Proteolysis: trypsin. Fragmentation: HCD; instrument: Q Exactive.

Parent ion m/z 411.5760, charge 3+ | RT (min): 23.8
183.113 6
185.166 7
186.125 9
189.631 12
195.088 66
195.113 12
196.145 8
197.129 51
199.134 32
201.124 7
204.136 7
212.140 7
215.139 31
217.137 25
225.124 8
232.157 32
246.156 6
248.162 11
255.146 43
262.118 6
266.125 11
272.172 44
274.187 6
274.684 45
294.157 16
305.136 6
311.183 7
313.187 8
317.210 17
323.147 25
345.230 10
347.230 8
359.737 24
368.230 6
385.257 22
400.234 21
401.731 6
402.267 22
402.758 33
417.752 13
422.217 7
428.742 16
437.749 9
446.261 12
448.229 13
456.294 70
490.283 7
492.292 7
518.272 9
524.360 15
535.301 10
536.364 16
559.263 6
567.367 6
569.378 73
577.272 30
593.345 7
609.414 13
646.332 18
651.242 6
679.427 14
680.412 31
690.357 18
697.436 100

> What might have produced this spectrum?
ELVGHQLALPR
Chance of being right: 99%
Lower-ranked matches: none found

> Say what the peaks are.
a2 215.139; b2-H2O 225.124; y2-NH3 255.146; y2 272.172; internal-VGH 294.157; internal-QLA 313.187; internal-GHQ 323.147; y3-NH3 368.230; y3 385.257; y7^2+ 417.752; internal-VGHQ 422.217; y8-NH3^2+ 437.749; y8^2+ 446.261; y4 456.294; b5-H2O 518.272; y5 569.378; b6-H2O 646.332; y6-NH3 680.412; y6 697.436

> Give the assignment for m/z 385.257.
m/z 385.257 is due to y3, that is, the last 3 residues (LPR), charge 1+.